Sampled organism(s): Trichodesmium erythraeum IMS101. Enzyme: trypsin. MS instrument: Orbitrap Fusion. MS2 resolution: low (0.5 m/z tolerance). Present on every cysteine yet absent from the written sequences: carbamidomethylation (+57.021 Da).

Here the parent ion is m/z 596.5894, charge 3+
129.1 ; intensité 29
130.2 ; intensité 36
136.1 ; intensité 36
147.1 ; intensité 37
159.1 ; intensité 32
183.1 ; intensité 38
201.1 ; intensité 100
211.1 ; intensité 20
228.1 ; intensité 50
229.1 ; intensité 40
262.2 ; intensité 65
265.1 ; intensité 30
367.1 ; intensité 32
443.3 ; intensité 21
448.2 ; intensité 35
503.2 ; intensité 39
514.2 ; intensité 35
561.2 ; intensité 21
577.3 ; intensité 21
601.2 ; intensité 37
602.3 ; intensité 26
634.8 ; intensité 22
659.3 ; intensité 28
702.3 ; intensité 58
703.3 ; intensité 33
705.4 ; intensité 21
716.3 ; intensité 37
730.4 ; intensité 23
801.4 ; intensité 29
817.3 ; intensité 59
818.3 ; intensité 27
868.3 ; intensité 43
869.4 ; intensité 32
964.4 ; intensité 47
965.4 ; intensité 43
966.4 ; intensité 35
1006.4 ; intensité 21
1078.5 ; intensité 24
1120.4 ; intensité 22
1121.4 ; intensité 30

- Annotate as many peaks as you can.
  147.1 is y1+ +K; 262.2 is y2+ +D; 448.2 is y3+ +W; 577.3 is y4+ +E; 705.4 is y5+ +Q; 868.3 is y6+ +Y; 1120.4 is y8+ +DH; 561.2 is y8++; 634.8 is y9++ +F; 129.1 is y1-H2O+; 211.1 is b2-H2O+; 201.1 is a2+; 503.2 is y7++ or b4-H2O+; 136.1 is imm. Y; 159.1 is imm. W

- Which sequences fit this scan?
  VEEYFDHYQEWDK [99%]